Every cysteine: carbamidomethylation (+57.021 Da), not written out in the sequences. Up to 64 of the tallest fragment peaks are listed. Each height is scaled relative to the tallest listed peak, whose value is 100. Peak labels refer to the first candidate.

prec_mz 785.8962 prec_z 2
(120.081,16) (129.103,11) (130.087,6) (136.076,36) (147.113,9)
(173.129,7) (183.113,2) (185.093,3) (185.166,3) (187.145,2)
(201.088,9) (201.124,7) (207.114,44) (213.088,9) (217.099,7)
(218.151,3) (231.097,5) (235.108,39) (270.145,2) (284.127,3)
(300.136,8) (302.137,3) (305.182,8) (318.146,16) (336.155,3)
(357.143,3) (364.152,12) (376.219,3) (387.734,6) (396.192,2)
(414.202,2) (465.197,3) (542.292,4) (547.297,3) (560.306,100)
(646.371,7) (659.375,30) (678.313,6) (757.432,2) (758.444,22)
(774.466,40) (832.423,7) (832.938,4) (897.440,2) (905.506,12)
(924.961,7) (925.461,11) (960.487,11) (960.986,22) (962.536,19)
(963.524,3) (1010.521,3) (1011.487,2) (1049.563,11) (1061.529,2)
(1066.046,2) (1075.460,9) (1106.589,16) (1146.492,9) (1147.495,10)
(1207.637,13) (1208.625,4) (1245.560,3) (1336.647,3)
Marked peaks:
y1: 147.113
y2: 218.151
y3: 305.182
y4: 376.219
y6: 560.306
y7: 659.375
y8: 758.444
y9: 905.506
y10: 962.536
y11: 1049.563
y12: 1106.589
y13: 1207.637
b2: 235.108
b3: 364.152
b4: 465.197
b10: 1011.487
y1-H2O: 129.103
y1-NH3: 130.087
y2-NH3: 201.124
y6-H2O: 542.292
b2-H2O: 217.099
a2: 207.114
a3: 336.155
internal-PS: 185.093
internal-AE: 201.088
internal-ET-H2O: 213.088
internal-ET: 231.097
internal-AET-H2O: 284.127
internal-AET: 302.137
internal-PSASA: 414.202
immonium F: 120.081
immonium Y: 136.076
Candidate: YAETGSGFVVPSASAK - high
Chemical formula: C70H107N17O24 | Bonds covered: 13 of 15 | Taxon: Homo sapiens | Stretches of unproven order: Y1-A2, P11-S12

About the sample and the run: Species: Homo sapiens. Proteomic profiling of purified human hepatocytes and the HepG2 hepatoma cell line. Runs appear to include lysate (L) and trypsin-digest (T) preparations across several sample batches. Conditions of this sample: method: Q Exactive, LC-MS/MS. Fragmented by HCD.